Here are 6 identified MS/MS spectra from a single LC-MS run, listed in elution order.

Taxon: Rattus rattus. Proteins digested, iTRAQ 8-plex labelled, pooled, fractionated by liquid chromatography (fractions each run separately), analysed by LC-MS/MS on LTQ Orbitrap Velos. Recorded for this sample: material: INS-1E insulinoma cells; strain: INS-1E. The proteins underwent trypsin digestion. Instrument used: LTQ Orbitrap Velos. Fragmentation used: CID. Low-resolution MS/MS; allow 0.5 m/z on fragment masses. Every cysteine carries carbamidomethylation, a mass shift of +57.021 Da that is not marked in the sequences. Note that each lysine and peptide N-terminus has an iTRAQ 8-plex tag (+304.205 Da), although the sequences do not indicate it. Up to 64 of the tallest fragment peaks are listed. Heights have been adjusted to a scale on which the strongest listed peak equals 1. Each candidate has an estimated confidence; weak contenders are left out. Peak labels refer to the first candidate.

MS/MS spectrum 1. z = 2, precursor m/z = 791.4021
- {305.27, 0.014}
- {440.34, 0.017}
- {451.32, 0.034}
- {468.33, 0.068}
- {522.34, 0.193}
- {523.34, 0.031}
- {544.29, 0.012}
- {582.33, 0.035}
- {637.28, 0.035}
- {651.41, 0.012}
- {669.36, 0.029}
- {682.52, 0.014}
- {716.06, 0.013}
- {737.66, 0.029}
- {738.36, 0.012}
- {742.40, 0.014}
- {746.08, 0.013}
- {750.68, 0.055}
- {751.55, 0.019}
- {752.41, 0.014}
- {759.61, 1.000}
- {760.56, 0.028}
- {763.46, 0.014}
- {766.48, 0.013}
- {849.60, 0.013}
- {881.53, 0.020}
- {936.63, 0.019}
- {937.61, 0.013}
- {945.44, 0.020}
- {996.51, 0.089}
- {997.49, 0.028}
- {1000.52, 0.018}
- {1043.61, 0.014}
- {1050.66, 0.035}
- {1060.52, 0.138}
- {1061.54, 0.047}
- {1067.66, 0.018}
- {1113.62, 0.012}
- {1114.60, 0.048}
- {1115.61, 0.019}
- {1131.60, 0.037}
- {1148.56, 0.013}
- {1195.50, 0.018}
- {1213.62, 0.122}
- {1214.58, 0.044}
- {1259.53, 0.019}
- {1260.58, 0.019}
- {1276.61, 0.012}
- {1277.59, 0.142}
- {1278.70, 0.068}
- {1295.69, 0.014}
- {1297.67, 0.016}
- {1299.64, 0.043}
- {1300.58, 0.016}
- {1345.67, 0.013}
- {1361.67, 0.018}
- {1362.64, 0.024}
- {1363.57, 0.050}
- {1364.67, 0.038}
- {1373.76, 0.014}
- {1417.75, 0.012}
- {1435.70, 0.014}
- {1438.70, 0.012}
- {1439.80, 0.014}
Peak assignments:
* 451.32 = y1+
* 522.34 = y2+
* 637.28 = y3+
* 1114.60 = y7+
* 468.33 = b1+
* 582.33 = b2+
* 669.36 = b3+
* 1060.52 = b6+
* 1131.60 = b7+
* 523.34 = y2+ isotope
* 1061.54 = b6+ isotope
* 1115.61 = y7+ isotope
Proposed sequence: YNSM[+15.9949]EDAK 99%

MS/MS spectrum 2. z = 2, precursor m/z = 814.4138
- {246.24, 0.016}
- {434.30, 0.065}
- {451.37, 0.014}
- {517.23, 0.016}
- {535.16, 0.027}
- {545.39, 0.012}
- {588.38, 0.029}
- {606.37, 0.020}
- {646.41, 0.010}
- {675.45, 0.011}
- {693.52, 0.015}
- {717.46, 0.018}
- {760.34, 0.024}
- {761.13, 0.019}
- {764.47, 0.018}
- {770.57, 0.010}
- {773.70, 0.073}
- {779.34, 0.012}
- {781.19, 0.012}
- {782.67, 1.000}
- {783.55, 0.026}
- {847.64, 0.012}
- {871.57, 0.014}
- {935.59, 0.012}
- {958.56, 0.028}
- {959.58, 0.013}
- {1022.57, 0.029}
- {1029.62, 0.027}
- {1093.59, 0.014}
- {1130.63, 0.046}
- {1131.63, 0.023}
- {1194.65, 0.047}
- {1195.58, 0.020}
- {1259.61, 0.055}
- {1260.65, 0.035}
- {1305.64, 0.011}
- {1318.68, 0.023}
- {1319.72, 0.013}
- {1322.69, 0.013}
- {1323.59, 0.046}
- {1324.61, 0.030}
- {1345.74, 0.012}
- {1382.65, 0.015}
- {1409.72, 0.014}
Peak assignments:
* 246.24 = y2+
* 545.39 = y5+
* 1022.57 = y10+
* 1194.65 = y12+
* 434.30 = b1+
* 764.47 = b5+
* 588.38 = b3-H2O+
* 675.45 = b4-H2O+
* 1195.58 = y12+ isotope
Proposed sequence: ETASAM[+15.9949]ATLGEAR 90%

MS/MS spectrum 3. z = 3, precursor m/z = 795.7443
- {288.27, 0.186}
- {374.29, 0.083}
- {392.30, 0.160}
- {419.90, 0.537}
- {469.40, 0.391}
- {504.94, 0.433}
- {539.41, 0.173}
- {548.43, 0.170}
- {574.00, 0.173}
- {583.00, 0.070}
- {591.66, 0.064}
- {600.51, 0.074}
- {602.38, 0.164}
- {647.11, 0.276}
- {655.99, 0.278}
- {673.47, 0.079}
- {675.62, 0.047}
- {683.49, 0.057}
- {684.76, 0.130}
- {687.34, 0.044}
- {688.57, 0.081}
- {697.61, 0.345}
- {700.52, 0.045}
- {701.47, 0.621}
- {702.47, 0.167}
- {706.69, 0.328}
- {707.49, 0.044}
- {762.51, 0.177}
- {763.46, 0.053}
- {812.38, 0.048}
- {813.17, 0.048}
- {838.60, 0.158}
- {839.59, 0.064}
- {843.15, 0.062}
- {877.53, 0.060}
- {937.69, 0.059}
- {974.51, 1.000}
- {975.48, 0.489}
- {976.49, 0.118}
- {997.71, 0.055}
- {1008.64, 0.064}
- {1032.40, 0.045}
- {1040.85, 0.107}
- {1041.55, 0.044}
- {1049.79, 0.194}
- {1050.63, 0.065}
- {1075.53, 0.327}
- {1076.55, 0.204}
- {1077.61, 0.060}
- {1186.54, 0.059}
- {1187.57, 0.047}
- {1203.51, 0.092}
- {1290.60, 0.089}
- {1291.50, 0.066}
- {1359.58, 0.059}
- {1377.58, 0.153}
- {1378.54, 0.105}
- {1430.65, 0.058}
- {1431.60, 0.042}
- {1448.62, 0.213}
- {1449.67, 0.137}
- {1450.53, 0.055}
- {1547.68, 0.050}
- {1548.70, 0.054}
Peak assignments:
* 288.27 = y2+
* 762.51 = y6+
* 877.53 = y7+
* 974.51 = y8+
* 1075.53 = y9+
* 1203.51 = y10+
* 1290.60 = y11+
* 1377.58 = y12+
* 1448.62 = y13+
* 1547.68 = y14+
* 843.15 = y15++
* 997.71 = y18++
* 392.30 = b1+
* 701.47 = b4+
* 838.60 = b5+
* 419.90 = b5++
* 937.69 = b6+
* 469.40 = b6++
* 1008.64 = b7+
* 504.94 = b7++
* 548.43 = b8++
* 655.99 = b10++
* 706.69 = b11++
* 812.38 = b13++
* 1049.79 = b17++
* 1186.54 = y10-NH3+
* 1430.65 = y13-H2O+
* 683.49 = b4-H2O+
* 539.41 = b8-H2O++
* 583.00 = b9-H2O++
* 647.11 = b10-H2O++
* 697.61 = b11-H2O++
* 673.47 = a4+
* 602.38 = b3+ or y10++
* 702.47 = b4+ isotope
* 763.46 = y6+ isotope
* 839.59 = b5+ isotope
* 975.48 = y8+ isotope
* 1076.55 = y9+ isotope
* 1187.57 = y10-NH3+ isotope
* 1291.50 = y11+ isotope
* 1378.54 = y12+ isotope
* 1431.60 = y13-H2O+ isotope
* 1449.67 = y13+ isotope
* 1548.70 = y14+ isotope
Proposed sequence: SPLVHVASSQTPDTEEDLR 99%

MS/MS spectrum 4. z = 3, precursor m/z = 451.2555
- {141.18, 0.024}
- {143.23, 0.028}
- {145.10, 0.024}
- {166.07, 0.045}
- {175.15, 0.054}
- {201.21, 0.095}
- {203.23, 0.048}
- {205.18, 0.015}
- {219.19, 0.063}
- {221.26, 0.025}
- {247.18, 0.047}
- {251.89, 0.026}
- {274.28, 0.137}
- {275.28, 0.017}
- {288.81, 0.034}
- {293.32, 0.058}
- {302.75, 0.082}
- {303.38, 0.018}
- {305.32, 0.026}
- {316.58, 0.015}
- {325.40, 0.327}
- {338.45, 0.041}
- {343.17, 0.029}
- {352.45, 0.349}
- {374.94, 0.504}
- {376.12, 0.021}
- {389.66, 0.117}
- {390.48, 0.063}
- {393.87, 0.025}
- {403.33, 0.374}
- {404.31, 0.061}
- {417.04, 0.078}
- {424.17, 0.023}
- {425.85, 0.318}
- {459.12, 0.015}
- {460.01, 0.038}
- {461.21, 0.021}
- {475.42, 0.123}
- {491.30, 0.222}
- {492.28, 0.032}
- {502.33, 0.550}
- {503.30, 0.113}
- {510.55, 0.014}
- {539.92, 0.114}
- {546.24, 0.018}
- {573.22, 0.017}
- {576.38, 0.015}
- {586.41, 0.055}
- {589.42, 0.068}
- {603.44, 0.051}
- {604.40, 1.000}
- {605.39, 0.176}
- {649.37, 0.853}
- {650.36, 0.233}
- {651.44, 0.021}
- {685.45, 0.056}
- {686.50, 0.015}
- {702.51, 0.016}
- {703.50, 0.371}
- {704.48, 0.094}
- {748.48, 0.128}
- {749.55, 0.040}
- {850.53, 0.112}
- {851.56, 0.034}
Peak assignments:
* 175.15 = y1+
* 274.28 = y2+
* 403.33 = y3+
* 502.33 = y4+
* 251.89 = y4++
* 649.37 = y5+
* 325.40 = y5++
* 748.48 = y6+
* 374.94 = y6++
* 460.01 = y8++
* 491.30 = b2+
* 604.40 = b3+
* 302.75 = b3++
* 703.50 = b4+
* 352.45 = b4++
* 850.53 = b5+
* 425.85 = b5++
* 475.42 = b6++
* 539.92 = b7++
* 589.42 = b8++
* 586.41 = b3-H2O+
* 685.45 = b4-H2O+
* 404.31 = y3+ isotope
* 492.28 = b2+ isotope
* 503.30 = y4+ isotope
* 605.39 = b3+ isotope
* 650.36 = y5+ isotope
* 686.50 = b4-H2O+ isotope
* 704.48 = b4+ isotope
* 749.55 = y6+ isotope
* 851.56 = b5+ isotope
Proposed sequence: EGLVM[+15.9949]VEVR 99%

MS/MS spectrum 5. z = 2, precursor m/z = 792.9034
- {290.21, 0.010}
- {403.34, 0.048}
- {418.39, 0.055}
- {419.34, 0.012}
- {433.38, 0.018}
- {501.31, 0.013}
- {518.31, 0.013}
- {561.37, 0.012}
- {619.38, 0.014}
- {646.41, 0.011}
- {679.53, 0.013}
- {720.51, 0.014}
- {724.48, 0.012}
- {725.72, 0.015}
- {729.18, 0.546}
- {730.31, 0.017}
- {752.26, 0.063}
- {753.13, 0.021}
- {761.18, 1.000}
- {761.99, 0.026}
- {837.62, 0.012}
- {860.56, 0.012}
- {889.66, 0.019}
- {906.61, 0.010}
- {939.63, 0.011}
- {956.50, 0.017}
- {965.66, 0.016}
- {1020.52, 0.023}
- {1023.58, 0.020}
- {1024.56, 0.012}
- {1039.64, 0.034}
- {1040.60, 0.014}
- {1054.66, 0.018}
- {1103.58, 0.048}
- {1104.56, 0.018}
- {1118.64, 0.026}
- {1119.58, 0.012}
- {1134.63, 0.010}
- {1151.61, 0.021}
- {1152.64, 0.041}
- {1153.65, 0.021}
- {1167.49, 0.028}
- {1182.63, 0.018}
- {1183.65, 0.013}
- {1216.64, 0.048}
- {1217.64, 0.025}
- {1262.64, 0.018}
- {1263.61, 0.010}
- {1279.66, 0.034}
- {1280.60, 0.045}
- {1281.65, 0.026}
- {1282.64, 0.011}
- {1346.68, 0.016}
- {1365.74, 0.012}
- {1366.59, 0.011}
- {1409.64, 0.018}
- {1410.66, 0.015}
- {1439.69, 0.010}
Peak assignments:
* 403.34 = y3+
* 1020.52 = y8+
* 1167.49 = y9+
* 418.39 = b1+
* 1281.65 = b8+
* 1039.64 = a6+
* 419.34 = b1+ isotope
* 1282.64 = b8+ isotope
Proposed sequence: LM[+15.9949]NLM[+15.9949]QDVER 90%

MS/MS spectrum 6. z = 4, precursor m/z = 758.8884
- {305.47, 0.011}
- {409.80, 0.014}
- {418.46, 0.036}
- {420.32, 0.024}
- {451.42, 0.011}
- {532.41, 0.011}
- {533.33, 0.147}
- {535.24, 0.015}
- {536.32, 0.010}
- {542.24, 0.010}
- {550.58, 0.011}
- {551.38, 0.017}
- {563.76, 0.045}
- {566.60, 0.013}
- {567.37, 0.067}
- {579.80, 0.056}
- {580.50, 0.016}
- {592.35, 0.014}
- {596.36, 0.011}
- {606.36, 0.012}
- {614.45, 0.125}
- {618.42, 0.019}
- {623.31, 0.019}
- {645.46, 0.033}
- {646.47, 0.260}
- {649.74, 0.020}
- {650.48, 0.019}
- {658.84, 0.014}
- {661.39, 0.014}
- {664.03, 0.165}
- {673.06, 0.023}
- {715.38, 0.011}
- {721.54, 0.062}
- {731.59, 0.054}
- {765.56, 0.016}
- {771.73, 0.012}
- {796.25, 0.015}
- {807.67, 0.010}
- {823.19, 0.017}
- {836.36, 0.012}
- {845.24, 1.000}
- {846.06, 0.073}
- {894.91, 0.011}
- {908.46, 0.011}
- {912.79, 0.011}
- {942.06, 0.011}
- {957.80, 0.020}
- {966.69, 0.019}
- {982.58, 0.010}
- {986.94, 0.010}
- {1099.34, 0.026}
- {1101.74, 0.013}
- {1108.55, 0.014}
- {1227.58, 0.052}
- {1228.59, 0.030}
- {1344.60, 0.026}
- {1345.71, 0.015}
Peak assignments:
* 845.24 = y16++
* 563.76 = y16+++
* 420.32 = b1+
* 567.37 = b2+
* 721.54 = b4+
* 579.80 = b9++
* 1344.60 = b11+
* 673.06 = b11++
* 1099.34 = y22-H2O++
* 646.47 = b3-H2O+
* 1227.58 = b10-H2O+
* 614.45 = y5-NH3+ or b10-H2O++
* 664.03 = b11-H2O++ or b3+
* 1228.59 = b10-H2O+ isotope
* 1345.71 = b11+ isotope
Proposed sequence: DFPGPPGEGSVPGPGVVSYTTVQDGRR 90%